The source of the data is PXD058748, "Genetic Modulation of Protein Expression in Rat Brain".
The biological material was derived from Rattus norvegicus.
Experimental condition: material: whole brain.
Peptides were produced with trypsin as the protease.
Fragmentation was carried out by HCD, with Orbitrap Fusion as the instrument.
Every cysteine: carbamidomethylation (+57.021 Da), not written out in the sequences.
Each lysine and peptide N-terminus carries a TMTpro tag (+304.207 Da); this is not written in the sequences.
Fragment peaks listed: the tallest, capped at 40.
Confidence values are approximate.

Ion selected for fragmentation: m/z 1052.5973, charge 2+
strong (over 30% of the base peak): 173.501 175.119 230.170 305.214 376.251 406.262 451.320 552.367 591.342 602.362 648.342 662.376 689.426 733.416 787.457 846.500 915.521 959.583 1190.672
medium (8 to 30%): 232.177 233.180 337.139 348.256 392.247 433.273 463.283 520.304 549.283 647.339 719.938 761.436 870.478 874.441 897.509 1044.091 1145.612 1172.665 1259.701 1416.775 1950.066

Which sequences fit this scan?
ASGAAAIITEPEHTK - 99%

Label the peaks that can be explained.
733.416 b6, 915.521 y5, 451.320 y1, 552.367 y2, 846.500 b7, 305.214 whole tag, 662.376 b5, 376.251 b1, 591.342 b4, 689.426 y3, 959.583 b8, 1044.091 precursor-NH3²⁺, 1145.612 y7, 348.256 a1, 520.304 b3, 897.509 y5-H2O, 463.283 b2

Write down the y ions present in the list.
y1, y2, y3, y5 and y7.

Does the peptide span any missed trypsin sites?
Missed sites: 0.

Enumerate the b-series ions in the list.
b1, b2, b3, b4, b5, b6, b7 and b8.

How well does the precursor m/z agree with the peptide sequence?
Theory gives m/z 1052.5983; the error is then -1.0 ppm.